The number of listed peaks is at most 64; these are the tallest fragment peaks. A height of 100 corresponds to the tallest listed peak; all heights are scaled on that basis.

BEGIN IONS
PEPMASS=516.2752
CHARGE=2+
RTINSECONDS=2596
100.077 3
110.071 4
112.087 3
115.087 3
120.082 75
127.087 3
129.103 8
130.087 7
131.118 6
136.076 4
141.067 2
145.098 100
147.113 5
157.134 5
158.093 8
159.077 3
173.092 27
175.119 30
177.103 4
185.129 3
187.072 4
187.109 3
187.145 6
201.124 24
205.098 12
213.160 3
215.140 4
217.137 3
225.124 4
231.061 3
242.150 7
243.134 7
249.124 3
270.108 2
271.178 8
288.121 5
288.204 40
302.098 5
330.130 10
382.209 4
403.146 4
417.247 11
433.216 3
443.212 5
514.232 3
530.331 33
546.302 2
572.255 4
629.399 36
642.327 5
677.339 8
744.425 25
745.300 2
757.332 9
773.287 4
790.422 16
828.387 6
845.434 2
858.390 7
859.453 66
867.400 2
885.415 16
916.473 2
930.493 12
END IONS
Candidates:
1. TADDVLEIR (confident)
Modifications: none
Matched intensity: 62%
Backbone bonds with an ion: 8 of 8
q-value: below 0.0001
Protein: Pyruvate kinase (pyk, A0AAE6M8U2)
Protein positions: 195-203
Measured neutral mass: 1030.536 Da
Labelled peaks: a2+ (145.098), y7+ (859.453), y2+ (288.204), y5+ (629.399), y4+ (530.331), y1+ (175.119), b2+ (173.092), y6+ (744.425), y8+ (930.493), y3+ (417.247), int(DDV) (330.130), y2-NH3+ (271.178), y1-NH3+ (158.093), int(LE) (243.134), b3+ (288.121), int(DDVL) (443.212), int(ADD) (302.098), int(LE-CO) (215.140), b4+ (403.146), int(AD) (187.072), int(LE-H2O) (225.124), int(DD) (231.061), int(AD-CO) (159.077), Imm-R-NH3 (112.087), int(VL) (213.160), b3-H2O+ (270.108)
Likely co-fragmented peptide: IQLMLNSGR (2+), giving b2+ (242.150), y4+ (433.216), y5+ (546.302), y6+ (677.339), y7+ (790.422)

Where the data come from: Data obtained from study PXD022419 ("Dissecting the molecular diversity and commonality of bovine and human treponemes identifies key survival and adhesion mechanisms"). Sample conditions: material: cell pellet. For digestion, trypsin was used. The instrument used was Q Exactive.